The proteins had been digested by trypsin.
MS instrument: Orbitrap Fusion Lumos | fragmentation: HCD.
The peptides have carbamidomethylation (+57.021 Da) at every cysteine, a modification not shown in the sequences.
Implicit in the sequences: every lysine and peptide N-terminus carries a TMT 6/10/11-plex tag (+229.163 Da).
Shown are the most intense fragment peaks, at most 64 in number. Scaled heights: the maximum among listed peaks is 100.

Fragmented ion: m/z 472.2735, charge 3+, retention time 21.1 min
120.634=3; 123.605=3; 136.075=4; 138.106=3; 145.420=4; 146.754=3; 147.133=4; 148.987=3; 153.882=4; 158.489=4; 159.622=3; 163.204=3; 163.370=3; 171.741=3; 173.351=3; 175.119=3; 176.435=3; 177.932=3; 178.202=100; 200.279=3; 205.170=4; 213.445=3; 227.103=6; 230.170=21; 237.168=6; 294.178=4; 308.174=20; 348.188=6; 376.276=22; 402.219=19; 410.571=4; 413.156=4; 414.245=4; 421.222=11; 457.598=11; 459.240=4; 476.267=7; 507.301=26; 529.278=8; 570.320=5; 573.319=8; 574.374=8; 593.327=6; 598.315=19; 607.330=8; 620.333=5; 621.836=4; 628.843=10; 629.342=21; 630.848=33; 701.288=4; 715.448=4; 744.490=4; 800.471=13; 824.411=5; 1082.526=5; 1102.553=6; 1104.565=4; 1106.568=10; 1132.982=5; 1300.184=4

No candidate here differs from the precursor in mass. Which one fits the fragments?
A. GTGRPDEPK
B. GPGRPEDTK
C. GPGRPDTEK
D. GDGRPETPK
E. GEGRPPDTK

GDGRPETPK, choice D. b and y ion matches: 2 for A, 1 for B, 1 for C, 9 for D and 1 for E.

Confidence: very high, 99%
Assignments:
whole tag 230.170
y2++ 237.168
b4++ 308.174
b5-NH3++ 348.188
y1 376.276
b2 402.219
b6++ 421.222
b3 459.240
y7++ 507.301
y3 574.374
b4-NH3 598.315
y5 800.471
b6-NH3 824.411